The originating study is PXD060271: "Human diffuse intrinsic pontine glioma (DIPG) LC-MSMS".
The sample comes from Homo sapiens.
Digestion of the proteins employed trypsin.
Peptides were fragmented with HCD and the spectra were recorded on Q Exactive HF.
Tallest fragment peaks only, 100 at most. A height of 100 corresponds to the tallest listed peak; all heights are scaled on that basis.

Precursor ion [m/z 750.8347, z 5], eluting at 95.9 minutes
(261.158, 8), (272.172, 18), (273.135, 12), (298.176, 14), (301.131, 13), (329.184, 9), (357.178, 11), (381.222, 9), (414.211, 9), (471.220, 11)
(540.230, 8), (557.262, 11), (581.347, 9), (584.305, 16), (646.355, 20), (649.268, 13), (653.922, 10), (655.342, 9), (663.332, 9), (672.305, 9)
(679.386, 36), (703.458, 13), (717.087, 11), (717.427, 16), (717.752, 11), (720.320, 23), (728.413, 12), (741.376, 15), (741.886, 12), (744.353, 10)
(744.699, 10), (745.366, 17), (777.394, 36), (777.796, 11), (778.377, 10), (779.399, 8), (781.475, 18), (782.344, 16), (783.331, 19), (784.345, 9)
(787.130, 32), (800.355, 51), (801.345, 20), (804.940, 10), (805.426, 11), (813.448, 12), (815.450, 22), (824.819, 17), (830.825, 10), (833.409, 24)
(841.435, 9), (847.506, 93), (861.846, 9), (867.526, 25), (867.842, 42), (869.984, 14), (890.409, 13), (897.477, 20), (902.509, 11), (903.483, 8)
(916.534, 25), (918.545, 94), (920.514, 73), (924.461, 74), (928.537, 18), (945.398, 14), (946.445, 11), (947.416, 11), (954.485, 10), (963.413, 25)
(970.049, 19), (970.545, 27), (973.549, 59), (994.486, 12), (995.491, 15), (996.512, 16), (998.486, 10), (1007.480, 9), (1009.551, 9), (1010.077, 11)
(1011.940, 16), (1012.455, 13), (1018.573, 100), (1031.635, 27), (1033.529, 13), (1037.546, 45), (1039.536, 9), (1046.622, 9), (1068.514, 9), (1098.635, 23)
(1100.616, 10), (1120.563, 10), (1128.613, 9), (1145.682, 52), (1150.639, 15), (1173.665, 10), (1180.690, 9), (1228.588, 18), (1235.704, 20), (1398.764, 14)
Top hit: KLNILTRPSGILVNDTKLDGPILQILFMNNAISK
ID confidence: 90%
Modifications: none
Molecular formula: C169H289N45O48S
Theoretical neutral mass: 3749.1277 Da
Precursor error: +2.5 ppm
Protein's organism: Homo sapiens
Neutral mass: 3749.137 Da
Residues whose order the peaks leave open: K1-L12, N14-D19, P21-I22, N29-K34
Fragment annotation:
y6	646.355
y7 +M	777.394
y8 +F	924.461
y9 +L	1037.546
y10 +I	1150.639
y22+++	815.450
b12++	653.922
b13++ +V	703.458
b19++	1046.622
b20+++ +G	717.087
b22+++ +PI	787.130
b23+++ +L	824.819
b24+++ +Q	867.526
y26-H2O++	1398.764
b20+++ M+1	717.427